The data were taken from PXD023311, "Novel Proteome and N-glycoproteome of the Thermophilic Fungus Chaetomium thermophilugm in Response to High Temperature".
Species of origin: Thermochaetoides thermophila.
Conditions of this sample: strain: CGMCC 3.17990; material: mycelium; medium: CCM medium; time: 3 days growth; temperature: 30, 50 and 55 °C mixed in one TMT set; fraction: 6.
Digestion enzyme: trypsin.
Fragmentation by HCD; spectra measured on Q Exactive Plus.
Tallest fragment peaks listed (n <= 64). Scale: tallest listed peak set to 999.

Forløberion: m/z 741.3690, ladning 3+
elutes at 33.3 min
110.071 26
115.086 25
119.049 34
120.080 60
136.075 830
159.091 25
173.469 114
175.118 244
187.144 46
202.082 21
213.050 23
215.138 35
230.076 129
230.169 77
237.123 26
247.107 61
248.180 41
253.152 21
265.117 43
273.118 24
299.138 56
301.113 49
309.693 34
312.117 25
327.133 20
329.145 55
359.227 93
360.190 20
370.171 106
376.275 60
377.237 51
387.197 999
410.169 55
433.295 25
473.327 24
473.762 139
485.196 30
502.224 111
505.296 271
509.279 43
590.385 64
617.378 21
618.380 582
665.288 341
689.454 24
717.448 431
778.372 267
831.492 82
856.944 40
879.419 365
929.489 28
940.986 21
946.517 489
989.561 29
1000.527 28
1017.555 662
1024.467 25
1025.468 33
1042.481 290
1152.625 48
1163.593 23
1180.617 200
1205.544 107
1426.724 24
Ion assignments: 120.080: imm(F), 136.075: imm(Y), 175.118: y1, 187.144: int TL-CO, 202.082: int ND-CO, 215.138: int TL, 230.076: int ND, 230.169: tag ion, 237.123: int YT-CO, 247.107: int YT-H2O, 265.117: int YT, 273.118: y2-NH3, 299.138: int YY-CO, 301.113: int NDA, 327.133: int YY, 329.145: int VND, 370.171: y3-NH3, 377.237: b1, 387.197: y3, 485.196: y4-NH3, 502.224: y4, 505.296: b2, 590.385: a3, 618.380: b3, 665.288: y5, 689.454: a4, 717.448: b4, 778.372: y6, 831.492: b5, 879.419: y7, 929.489: b6-NH3, 946.517: b6, 989.561: a7, 1000.527: b7-NH3, 1017.555: b7, 1024.467: y8-H2O, 1042.481: y8, 1152.625: a8, 1163.593: b8-NH3, 1180.617: b8, 1205.544: y9, 1426.724: b10-H2O
Peptide: (+229.16)-FQLVNDAYYTLYDPDR
Match confidence: 99%
Molecular formula: C100[13C]4H149N22[15N]O31
Calculated mass: 2221.0894 Da
Precursor mass error: -1.9 ppm
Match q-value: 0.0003
Protein: J domain-containing protein (CTHT_0059270, G0SD81)
Protein's organism: Chaetomium thermophilum
Order not shown by the fragments: P14-D15